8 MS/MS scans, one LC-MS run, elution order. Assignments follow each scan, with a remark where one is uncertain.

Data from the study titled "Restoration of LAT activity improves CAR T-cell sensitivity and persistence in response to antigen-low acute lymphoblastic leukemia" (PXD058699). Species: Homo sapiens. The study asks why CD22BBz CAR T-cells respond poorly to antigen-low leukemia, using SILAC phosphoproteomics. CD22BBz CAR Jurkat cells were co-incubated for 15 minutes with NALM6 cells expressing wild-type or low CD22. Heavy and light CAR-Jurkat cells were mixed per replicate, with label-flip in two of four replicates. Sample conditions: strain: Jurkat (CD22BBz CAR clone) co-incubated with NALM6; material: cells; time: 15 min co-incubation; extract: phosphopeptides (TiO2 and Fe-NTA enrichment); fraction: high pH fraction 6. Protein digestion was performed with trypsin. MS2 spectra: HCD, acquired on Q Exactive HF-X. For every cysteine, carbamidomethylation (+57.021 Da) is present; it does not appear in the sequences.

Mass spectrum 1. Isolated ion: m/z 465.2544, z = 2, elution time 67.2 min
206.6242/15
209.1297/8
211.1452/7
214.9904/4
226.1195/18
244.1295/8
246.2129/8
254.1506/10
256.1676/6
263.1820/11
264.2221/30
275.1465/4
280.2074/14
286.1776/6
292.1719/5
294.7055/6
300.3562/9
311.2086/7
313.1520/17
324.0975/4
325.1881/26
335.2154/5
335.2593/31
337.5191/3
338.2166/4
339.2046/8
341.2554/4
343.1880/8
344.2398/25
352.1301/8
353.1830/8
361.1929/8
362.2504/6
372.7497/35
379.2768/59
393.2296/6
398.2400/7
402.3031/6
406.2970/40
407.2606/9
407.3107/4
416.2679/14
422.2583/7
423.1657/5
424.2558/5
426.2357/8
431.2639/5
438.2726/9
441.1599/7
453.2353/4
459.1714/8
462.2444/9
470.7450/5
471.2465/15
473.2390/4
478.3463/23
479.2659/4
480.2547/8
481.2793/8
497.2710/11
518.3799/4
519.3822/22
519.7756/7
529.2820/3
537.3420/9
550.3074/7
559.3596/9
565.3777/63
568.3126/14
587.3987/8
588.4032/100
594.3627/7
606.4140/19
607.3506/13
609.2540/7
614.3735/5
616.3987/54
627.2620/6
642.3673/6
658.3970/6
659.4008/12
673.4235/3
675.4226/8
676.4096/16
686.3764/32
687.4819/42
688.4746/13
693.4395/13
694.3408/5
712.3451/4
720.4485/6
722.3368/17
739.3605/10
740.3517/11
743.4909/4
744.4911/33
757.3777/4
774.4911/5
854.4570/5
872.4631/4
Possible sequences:
#1 SGVS[Phospho]LAALK[Label:2H(4)], 0.99
Modified residues: phosphorylation on S4 and a SILAC label on K9
Peaks accounted for:
b3-H2O: 226.1195
b3: 244.1295
y2-H2O: 246.2129
internal LAA: 256.1676
y2: 264.2221
y6-H3PO4++: 294.7055
b4-H3PO4: 313.1520
internal GVS[Phospho]: 324.0975
y3: 335.2593
y7-H3PO4++: 344.2398
internal S[Phospho]LA: 352.1301
y8-H3PO4++: 372.7497
y7++: 393.2296
y4: 406.2970
precursor-H3PO4++: 416.2679
internal S[Phospho]LAA: 423.1657
b5-H3PO4: 426.2357
b6-H3PO4: 497.2710
y5: 519.3822
b7-H3PO4: 568.3126
y6-H3PO4: 588.4032
y6: 686.3764
y8-H3PO4: 744.4911

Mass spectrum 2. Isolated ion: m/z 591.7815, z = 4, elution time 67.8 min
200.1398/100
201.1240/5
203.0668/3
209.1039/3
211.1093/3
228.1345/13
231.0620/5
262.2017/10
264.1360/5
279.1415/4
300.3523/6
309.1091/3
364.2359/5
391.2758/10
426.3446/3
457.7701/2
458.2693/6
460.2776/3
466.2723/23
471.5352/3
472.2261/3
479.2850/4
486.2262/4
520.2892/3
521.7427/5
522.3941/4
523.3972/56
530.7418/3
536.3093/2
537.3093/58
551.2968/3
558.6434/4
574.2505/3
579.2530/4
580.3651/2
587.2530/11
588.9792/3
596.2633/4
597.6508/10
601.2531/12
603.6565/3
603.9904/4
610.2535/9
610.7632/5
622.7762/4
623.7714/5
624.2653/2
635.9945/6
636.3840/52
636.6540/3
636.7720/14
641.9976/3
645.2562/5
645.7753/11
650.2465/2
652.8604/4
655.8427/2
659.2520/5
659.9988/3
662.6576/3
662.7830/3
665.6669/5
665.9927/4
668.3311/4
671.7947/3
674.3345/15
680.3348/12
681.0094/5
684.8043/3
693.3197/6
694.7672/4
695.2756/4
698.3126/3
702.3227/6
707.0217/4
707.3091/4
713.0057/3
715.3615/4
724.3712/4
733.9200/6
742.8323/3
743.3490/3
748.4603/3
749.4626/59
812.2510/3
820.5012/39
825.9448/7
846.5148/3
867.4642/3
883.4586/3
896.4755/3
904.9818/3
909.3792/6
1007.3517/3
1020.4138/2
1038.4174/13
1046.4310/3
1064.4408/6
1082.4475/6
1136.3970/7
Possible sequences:
#1 NIDDGTS[Phospho]DR[Label:13C(6)]PYSHALVAGIDR[Label:13C(6)], 0.85
#2 NIDDGT[Phospho]SDR[Label:13C(6)]PYSHALVAGIDR[Label:13C(6)], 0.10
Same sequence; the site is what is uncertain.
Modified residues: phosphorylation on S7, a heavy SILAC label on R9 and a heavy SILAC label on R21
Peaks accounted for for the leading candidate:
a2: 200.1398
internal DD-CO: 203.0668
internal HA: 209.1039
b2-NH3: 211.1093
b2: 228.1345
internal DD: 231.0620
y2-NH3: 279.1415
y4: 466.2723
y9++: 479.2850
y5-NH3: 520.2892
y5: 537.3093
y6: 636.3840
y12++: 652.8604
b12-H2O++: 695.2756
y19+++: 713.0057
y13++: 733.9200
y7: 749.4626
y8: 820.5012
y15-H3PO4++: 825.9448
y17-H3PO4++: 904.9818

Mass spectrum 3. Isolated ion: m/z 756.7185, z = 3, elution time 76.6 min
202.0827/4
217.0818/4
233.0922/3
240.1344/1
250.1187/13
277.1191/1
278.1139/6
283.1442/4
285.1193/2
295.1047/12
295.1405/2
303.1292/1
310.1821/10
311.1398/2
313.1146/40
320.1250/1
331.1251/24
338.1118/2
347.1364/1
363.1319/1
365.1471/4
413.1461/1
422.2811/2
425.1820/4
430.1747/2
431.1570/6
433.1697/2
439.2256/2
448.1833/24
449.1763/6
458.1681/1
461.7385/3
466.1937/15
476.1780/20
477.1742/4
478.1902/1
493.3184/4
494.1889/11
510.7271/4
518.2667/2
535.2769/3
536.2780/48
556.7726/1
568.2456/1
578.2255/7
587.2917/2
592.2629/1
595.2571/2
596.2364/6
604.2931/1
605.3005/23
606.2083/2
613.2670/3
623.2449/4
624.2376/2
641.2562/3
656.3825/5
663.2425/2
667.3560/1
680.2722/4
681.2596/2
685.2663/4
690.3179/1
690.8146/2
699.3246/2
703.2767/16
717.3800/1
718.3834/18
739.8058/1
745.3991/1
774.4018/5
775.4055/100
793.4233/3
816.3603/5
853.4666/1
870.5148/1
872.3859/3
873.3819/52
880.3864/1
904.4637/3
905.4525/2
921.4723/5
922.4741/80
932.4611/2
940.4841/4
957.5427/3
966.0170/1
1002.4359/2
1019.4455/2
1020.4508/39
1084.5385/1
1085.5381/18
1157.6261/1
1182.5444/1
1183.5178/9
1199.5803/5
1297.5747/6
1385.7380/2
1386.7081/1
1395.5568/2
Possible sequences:
#1 AVS[Phospho]PQSTK[Label:2H(4)]PMAESITYAAVAR[Label:13C(6)], 0.70
Peaks accounted for:
b3-H3PO4: 240.1344
b3: 338.1118
y4: 422.2811
y5: 493.3184
y6: 656.3825
b13-H2O++: 690.8146
y16++: 853.4666
y8: 870.5148
y9: 957.5427
y18++: 966.0170
y11: 1157.6261
b11: 1182.5444

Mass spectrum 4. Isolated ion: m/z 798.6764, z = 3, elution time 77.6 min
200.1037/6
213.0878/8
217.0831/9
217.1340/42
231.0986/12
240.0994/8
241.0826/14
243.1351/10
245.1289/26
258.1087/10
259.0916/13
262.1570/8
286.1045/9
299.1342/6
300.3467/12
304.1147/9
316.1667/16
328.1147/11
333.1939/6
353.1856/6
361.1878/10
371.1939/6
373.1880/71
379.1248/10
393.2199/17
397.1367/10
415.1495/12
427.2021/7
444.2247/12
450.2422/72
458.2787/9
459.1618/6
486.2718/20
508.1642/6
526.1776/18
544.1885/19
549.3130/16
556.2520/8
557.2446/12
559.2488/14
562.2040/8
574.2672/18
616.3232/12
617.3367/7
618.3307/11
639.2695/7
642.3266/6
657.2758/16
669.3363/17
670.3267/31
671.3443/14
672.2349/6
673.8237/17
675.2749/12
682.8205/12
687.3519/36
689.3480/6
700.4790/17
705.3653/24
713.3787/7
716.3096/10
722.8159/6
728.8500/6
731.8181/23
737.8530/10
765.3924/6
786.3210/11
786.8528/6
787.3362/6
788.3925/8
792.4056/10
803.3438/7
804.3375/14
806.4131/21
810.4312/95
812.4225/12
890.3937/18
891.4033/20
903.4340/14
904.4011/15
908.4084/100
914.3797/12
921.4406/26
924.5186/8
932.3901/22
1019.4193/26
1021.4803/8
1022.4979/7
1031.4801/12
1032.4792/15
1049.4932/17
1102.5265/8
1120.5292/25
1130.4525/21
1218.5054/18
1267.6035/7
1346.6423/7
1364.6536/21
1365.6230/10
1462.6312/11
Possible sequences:
#1 EESSELEQPFAQDTSS[Phospho]VGPDR[Label:13C(6)], 0.98
Modified residues: phosphorylation on S16 and a heavy SILAC label on R21
Peaks accounted for:
internal AQ: 200.1037
internal PD: 213.0878
internal ES: 217.0831
internal PF-CO: 217.1340
a2: 231.0986
internal EQ-H2O: 240.0994
b2-H2O: 241.0826
internal EL: 243.1351
internal PF: 245.1289
internal EQ: 258.1087
b2: 259.0916
internal ESS-H2O: 286.1045
internal ESS: 304.1147
internal PFA: 316.1667
b3-H2O: 328.1147
y7-H3PO4++: 353.1856
internal LEQ: 371.1939
internal QPF: 373.1880
y3: 393.2199
b4-H2O: 415.1495
internal QPFA: 444.2247
y4: 450.2422
b5-H2O: 544.1885
y5: 549.3130
b5: 562.2040
y6-H3PO4: 618.3307
b6-H2O: 657.2758
b6: 675.2749
y13-H3PO4++: 682.8205
y7-H3PO4: 705.3653
y6: 716.3096
y13-H2O++: 722.8159
y13++: 731.8181
b7-H2O: 786.3210
y14-H2O++: 786.8528
y14-NH3++: 787.3362
y7: 803.3438
b7: 804.3375
y8-H3PO4: 806.4131
y8: 904.4011
y16-NH3++: 908.4084
b8-H2O: 914.3797
y9-H3PO4: 921.4406
b8: 932.3901
y9: 1019.4193
y10-H3PO4: 1049.4932
y11-H3PO4: 1120.5292
y10-NH3: 1130.4525
y11: 1218.5054
y12-H3PO4: 1267.6035
y13-H3PO4: 1364.6536
y13: 1462.6312

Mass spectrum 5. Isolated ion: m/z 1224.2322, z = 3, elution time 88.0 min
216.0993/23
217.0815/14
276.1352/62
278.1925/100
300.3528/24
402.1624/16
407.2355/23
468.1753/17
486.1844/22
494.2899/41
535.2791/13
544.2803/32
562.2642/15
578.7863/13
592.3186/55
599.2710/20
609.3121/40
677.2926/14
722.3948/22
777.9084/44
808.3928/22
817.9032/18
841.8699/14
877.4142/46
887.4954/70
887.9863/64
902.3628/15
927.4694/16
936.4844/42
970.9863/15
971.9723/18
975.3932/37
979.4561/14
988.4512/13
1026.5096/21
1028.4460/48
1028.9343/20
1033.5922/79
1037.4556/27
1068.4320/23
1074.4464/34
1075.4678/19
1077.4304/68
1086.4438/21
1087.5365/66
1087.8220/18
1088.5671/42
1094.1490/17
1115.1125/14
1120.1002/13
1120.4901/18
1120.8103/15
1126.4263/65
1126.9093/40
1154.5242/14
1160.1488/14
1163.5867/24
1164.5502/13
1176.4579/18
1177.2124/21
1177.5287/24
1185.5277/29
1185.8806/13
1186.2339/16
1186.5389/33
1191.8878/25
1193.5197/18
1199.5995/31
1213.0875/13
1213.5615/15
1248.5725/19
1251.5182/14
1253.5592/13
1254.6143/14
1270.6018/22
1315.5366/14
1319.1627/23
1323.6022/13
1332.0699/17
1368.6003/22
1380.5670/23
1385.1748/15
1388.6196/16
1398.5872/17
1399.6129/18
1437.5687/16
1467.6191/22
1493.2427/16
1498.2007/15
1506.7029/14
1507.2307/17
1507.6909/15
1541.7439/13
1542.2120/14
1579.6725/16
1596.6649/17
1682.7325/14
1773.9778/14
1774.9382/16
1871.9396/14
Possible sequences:
#1 FQSQADQDQQASGLQS[Phospho]PPSR[Label:13C(6)]DLS[Phospho]PTLIDNSAAK[Label:2H(4)], 0.75
#2 FQSQADQDQQASGLQS[Phospho]PPS[Phospho]R[Label:13C(6)]DLSPTLIDNSAAK[Label:2H(4)], 0.10
#3 FQSQADQDQQAS[Phospho]GLQSPPSR[Label:13C(6)]DLS[Phospho]PTLIDNSAAK[Label:2H(4)], 0.05
Same sequence; the site is what is uncertain.
Peaks accounted for for the leading candidate:
b2: 276.1352
y5: 494.2899
b5: 562.2642
y6: 609.3121
b6: 677.2926
y7: 722.3948
y17-H3PO4++: 887.4954
b8-H2O: 902.3628
y17-H2O++: 927.4694
y17++: 936.4844
y18-H3PO4++: 970.9863
y10: 1033.5922
y22-H3PO4++: 1163.5867
y29-H3PO4++: 1541.7439
y17-H3PO4: 1773.9778
y17: 1871.9396

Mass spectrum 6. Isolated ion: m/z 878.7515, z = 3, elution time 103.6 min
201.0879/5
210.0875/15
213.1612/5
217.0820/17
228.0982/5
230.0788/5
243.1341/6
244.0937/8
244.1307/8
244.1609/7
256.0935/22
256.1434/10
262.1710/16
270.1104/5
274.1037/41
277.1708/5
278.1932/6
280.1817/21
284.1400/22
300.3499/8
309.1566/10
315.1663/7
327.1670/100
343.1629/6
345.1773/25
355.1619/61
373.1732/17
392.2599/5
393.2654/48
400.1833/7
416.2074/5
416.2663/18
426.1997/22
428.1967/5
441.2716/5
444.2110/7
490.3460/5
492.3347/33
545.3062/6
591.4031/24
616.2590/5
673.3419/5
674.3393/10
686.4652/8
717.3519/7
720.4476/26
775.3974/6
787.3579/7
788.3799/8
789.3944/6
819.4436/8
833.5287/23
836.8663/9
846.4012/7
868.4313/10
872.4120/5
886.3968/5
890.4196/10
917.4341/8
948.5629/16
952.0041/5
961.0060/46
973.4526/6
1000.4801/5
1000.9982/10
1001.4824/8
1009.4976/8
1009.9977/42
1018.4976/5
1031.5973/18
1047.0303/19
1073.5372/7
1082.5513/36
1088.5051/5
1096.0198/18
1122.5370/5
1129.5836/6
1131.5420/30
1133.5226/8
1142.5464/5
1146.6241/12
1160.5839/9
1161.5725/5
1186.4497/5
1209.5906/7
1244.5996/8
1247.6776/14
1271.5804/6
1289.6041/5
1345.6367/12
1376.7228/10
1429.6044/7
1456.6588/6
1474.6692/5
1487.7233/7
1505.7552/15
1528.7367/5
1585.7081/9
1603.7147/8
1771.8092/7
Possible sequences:
#1 ESGVAGDPWK[Label:2H(4)]EETDT[Phospho]DLEVVLEK[Label:2H(4)], 0.99
Modified residues: a SILAC label on K10, phosphorylation on T15 and a SILAC label on K23
Peaks accounted for:
internal VL: 213.1612
b2: 217.0820
internal LE: 243.1341
internal AGD: 244.0937
internal SGV: 244.1307
b3-H2O: 256.0935
internal PW-CO: 256.1434
y2-H2O: 262.1710
internal GDP: 270.1104
b3: 274.1037
y2: 280.1817
internal PW: 284.1400
internal SGVA: 315.1663
internal VAGD: 343.1629
a4: 345.1773
b4-H2O: 355.1619
b4: 373.1732
y3: 393.2654
b5-H2O: 426.1997
internal LEVV: 441.2716
b5: 444.2110
y4: 492.3347
internal PWK[Label:2H(4)]E: 545.3062
y5: 591.4031
b7: 616.2590
y6: 720.4476
internal PWK[Label:2H(4)]EET: 775.3974
y14-H3PO4++: 819.4436
y7: 833.5287
y14++: 868.4313
y8: 948.5629
y16-H3PO4++: 961.0060
y16-H2O++: 1000.9982
y16-NH3++: 1001.4824
y16++: 1009.9977
y9-H3PO4: 1031.5973
y18-H3PO4++: 1047.0303
y19-H3PO4++: 1082.5513
y18++: 1096.0198
y19-H2O++: 1122.5370
y9: 1129.5836
y19++: 1131.5420
b11-H2O: 1142.5464
y10-H3PO4: 1146.6241
y21++: 1209.5906
y10: 1244.5996
y11-H3PO4: 1247.6776
b12-H2O: 1271.5804
b12: 1289.6041
y11: 1345.6367
y12-H3PO4: 1376.7228
y13-H3PO4: 1505.7552
y13-H2O: 1585.7081

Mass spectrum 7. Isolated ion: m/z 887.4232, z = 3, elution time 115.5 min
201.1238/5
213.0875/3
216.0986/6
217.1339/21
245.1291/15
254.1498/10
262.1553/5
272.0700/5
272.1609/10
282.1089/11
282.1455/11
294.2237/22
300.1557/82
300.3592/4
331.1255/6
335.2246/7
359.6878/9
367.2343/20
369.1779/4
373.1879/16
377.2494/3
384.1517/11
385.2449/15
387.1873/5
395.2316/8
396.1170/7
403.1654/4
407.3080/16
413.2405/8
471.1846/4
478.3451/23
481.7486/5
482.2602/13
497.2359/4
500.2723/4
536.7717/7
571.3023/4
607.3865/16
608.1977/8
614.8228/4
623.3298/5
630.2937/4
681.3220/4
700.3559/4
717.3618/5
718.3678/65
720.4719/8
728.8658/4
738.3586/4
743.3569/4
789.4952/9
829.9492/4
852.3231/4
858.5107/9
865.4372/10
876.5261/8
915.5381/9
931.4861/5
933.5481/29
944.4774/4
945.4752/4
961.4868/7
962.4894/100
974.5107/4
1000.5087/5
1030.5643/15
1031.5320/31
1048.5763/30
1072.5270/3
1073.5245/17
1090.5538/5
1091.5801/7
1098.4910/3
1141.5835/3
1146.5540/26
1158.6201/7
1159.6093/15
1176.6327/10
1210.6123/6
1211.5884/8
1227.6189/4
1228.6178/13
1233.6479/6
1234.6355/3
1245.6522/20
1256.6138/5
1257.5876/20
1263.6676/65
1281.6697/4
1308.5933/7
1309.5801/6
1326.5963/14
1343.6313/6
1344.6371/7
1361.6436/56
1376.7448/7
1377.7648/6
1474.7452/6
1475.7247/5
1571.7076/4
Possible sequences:
#1 LDS[Phospho]PDPFK[Label:2H(4)]LNDPFQPFPGNDSPK[Label:2H(4)], 0.99
Modified residues: phosphorylation on S3, a SILAC label on K8 and a SILAC label on K23
Peaks accounted for:
a2: 201.1238
y3: 335.2246
y7++: 359.6878
internal PFQ: 373.1879
internal PFK[Label:2H(4)]: 377.2494
internal PGND: 384.1517
b3: 396.1170
internal PGNDS: 471.1846
y9++: 481.7486
b9-H3PO4++: 500.2723
y10-H2O++: 536.7717
b5: 608.1977
y7-H2O: 700.3559
y7: 718.3678
b7: 852.3231
y8: 865.4372
y9-H2O: 944.4774
y9-H2O iso1: 945.4752
y9: 962.4894
y10-NH3: 1073.5245
y10: 1090.5538
b11-H3PO4: 1228.6178
b11-H2O: 1308.5933
b11: 1326.5963

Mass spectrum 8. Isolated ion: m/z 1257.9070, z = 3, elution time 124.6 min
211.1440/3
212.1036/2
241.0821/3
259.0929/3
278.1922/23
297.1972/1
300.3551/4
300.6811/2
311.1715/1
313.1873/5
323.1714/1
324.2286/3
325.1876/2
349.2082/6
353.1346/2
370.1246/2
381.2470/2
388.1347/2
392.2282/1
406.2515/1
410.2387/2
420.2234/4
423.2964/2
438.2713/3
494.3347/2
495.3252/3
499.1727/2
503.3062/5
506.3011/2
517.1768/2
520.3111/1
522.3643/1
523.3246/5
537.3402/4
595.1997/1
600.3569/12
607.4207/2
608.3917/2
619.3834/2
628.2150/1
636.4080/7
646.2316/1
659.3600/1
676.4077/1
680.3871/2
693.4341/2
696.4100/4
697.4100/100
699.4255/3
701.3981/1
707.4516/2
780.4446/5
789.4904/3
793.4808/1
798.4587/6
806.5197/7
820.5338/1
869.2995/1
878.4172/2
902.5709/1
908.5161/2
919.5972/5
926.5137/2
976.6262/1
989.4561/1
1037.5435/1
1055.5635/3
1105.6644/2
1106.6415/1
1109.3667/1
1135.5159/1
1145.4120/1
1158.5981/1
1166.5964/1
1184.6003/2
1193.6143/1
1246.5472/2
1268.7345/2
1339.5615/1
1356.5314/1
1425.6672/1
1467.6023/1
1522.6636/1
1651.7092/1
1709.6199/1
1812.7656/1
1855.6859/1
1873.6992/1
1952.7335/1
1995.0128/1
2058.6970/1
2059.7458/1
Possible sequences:
#1 VVNPLIGLLGEYGGDS[Phospho]DYEEEEEEEQTPPPQPR[Label:13C(6)], 0.70
#2 VVNPLIGLLGEYGGDSDY[Phospho]EEEEEEEQTPPPQPR[Label:13C(6)], 0.15
#3 VVNPLIGLLGEYGGDSDYEEEEEEEQT[Phospho]PPPQPR[Label:13C(6)], 0.10
Same sequence; the site is what is uncertain.
Peaks accounted for for the leading candidate:
internal PL: 211.1440
internal NP: 212.1036
internal EE-H2O: 241.0821
internal EE: 259.0929
y2: 278.1922
y5++: 300.6811
internal VNP: 311.1715
b3: 313.1873
internal PPQ: 323.1714
internal PLI: 324.2286
internal NPL: 325.1876
y6++: 349.2082
internal EEE-H2O: 370.1246
internal PLIG: 381.2470
internal EEE: 388.1347
b4-H2O: 392.2282
y3: 406.2515
b4: 410.2387
internal PPPQ: 420.2234
internal NPLI: 438.2713
internal PLIGL: 494.3347
y4: 503.3062
b5-NH3: 506.3011
internal EEEE: 517.1768
b5: 523.3246
y5: 600.3569
internal PLIGLL: 607.4207
b6-NH3: 619.3834
b6: 636.4080
b7-NH3: 676.4077
y6-NH3: 680.3871
b7: 693.4341
y6: 697.4100
y7-H2O: 780.4446
b8-NH3: 789.4904
y7: 798.4587
b8: 806.5197
b9-NH3: 902.5709
b9: 919.5972
y8: 926.5137
b10: 976.6262
y9-H2O: 1037.5435
y9: 1055.5635
b11: 1105.6644
y10-H2O: 1166.5964
y10: 1184.6003
b12: 1268.7345
y12-NH3: 1425.6672